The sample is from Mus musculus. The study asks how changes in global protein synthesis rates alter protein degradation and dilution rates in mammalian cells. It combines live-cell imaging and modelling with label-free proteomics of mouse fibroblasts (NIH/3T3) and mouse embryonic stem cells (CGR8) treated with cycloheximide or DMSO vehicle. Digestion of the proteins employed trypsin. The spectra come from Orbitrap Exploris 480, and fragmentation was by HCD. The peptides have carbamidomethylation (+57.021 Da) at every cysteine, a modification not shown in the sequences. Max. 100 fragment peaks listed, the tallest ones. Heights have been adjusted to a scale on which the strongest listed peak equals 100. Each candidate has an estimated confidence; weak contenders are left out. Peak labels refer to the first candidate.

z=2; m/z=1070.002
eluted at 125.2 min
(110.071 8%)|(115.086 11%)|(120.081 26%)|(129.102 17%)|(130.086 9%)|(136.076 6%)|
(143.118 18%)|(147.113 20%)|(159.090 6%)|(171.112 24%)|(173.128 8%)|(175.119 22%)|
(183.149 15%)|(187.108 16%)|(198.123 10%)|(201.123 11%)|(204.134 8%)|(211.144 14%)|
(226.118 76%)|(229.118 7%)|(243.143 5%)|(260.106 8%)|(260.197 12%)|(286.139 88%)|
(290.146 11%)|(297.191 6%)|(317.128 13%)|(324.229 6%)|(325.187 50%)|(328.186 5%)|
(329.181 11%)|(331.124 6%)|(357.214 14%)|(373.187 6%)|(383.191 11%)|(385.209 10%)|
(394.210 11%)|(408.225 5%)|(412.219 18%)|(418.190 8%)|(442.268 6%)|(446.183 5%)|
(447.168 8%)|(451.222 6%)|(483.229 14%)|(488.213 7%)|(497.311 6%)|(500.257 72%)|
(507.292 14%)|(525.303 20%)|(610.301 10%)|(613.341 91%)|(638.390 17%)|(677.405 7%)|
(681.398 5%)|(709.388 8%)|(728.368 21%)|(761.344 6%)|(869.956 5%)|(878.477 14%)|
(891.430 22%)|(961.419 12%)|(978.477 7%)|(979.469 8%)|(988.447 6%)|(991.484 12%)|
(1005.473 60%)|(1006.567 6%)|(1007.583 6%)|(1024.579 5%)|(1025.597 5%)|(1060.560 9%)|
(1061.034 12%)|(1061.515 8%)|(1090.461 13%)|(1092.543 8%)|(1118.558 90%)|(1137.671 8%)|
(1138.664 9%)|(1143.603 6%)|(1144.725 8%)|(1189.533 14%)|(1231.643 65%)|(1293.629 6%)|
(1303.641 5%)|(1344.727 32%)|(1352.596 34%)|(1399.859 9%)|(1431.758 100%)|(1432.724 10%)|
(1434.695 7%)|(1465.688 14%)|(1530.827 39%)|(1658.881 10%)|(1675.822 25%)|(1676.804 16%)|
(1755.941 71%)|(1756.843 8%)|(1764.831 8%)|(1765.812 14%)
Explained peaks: y1 at 175.119, y2 at 290.146, y6 at 761.344, y8 at 961.419, y9 at 1090.461, y10 at 1189.533, y11 at 1352.596, y12 at 1465.688, y14 at 1675.822, b2 at 260.106, b3 at 317.128, b4-H2O at 446.183, b4-NH3 at 447.168, F immonium at 120.081, Y immonium at 136.076
Likeliest peptide: QMGFPLIYVEAEQVEDDR
ID confidence: high
Modified residues: none | Calculated mass: 2137.9990 Da | Share of listed intensity explained: 12% | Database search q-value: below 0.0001 | Organism: Mus musculus | Precursor neutral mass: 2137.989 Da | Residues the ladder does not order: Q1-M2, P5-L6, A11-E12, Q13-D16
Looks chimeric with: GLDVPQVSLIINYDLPNNR [z=2] - b2 at 171.112, b3 at 286.139, b4 at 385.209, y4 at 500.257, y5 at 613.341, b7 at 709.388, y6 at 728.368, y7 at 891.430, y8 at 1005.473, y9 at 1118.558, y10 at 1231.643, y11 at 1344.727, y12 at 1431.758, y13 at 1530.827, y14 at 1658.881, y15 at 1755.941